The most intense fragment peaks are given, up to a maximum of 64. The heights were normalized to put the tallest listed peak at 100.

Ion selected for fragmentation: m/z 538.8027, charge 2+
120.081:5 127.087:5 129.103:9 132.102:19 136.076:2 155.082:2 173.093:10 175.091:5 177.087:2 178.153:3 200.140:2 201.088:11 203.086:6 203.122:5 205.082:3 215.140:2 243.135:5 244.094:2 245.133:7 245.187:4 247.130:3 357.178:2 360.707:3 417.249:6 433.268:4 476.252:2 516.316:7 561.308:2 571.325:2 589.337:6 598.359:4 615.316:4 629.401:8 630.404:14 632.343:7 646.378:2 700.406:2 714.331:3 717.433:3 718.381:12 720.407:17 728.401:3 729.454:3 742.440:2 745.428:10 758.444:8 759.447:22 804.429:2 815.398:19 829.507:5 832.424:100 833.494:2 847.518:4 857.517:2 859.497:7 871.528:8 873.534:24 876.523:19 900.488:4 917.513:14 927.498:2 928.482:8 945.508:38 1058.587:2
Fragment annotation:
132.10: y(1)
245.19: y(2)
729.45: y(6)
876.52: y(7)
201.09: b(2)
476.25: b(4)
589.34: b(5)
718.38: b(6)
832.42: b(7)
945.51: b(8)
859.50: y(7)-NH3
571.33: b(5)-H2O
815.40: b(7)-NH3
927.50: b(8)-H2O
928.48: b(8)-NH3
173.09: a(2)
804.43: a(7)
917.51: a(8)
215.14: internal-LE-CO
243.14: internal-LE
244.09: internal-EN
357.18: internal-LEN
120.08: imm(F)
Best candidate: AEFKLENII, 0.99
Elemental formula: C50H81N11O15 | Calculated monoisotopic mass: 1075.5914 Da | Mass error: -0.5 ppm | Bonds covered: 7 of 8 | Source protein: Intermembrane lipid transfer protein VPS13A (VPS13A, Q96RL7) | Precursor neutral mass: 1075.591 Da | Order taken from the database: A1-E2
Likely also present: AMIELVERL [z=2] - b(2) 203.09, y(3) 417.25, y(4) 516.32, y(5) 629.40, y(6) 758.44, y(7) 871.53

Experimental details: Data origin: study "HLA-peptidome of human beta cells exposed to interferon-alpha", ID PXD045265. The origin of the sample is Homo sapiens. Experimental condition: strain: ECN90 beta-cell line; material: pancreatic beta cells; treatment: interferon-alpha; fraction: even HPLC fractions pool. Was there a digestion step? No, the peptides were measured without protease treatment. Measured on Q Exactive HF.